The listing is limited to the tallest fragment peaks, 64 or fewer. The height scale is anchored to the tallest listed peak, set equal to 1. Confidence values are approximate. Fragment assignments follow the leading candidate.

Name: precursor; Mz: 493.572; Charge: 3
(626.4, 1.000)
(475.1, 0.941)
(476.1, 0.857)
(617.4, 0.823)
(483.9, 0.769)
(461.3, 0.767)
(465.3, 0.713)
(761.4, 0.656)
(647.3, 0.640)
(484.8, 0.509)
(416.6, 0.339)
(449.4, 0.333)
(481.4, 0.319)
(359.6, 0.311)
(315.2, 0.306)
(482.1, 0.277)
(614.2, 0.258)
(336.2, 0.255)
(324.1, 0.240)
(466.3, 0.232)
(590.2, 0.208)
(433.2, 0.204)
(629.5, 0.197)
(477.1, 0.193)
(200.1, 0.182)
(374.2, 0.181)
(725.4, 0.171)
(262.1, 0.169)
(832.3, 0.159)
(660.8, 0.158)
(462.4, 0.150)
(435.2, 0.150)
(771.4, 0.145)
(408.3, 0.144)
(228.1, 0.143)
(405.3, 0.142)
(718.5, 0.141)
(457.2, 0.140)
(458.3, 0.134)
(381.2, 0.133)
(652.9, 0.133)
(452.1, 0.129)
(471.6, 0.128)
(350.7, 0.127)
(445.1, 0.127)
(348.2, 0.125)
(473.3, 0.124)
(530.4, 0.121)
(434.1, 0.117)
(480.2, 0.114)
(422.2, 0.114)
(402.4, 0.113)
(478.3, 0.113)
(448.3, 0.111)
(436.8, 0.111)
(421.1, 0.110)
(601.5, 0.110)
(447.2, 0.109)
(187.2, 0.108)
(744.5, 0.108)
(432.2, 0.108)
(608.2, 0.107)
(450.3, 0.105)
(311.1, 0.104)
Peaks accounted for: [(374.2, "y3"), (461.3, "y4"), (590.2, "y5"), (647.3, "y6"), (324.1, "y6++"), (718.5, "y7"), (359.6, "y7++"), (433.2, "y8++"), (626.4, "y11++"), (614.2, "b5"), (761.4, "b6"), (381.2, "b6++"), (832.3, "b7"), (416.6, "b7++"), (445.1, "b8++"), (617.4, "b11++"), (652.9, "b12++"), (200.1, "a2"), (228.1, "b2 or y2-H2O"), (462.4, "y4 isotope")]
Top candidate: NLWEAFAGESQAR (very strong)
Modified residues: none; Theoretical neutral mass: 1477.6950 Da; Share of listed intensity explained: 41%; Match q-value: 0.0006; Order taken from the database: N1-L2, W3-A5

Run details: The digest was prepared with trypsin. For these measurements the instrument was LTQ Orbitrap Velos and fragmentation was done by CID. Expect fragment mass errors of up to 0.5 m/z.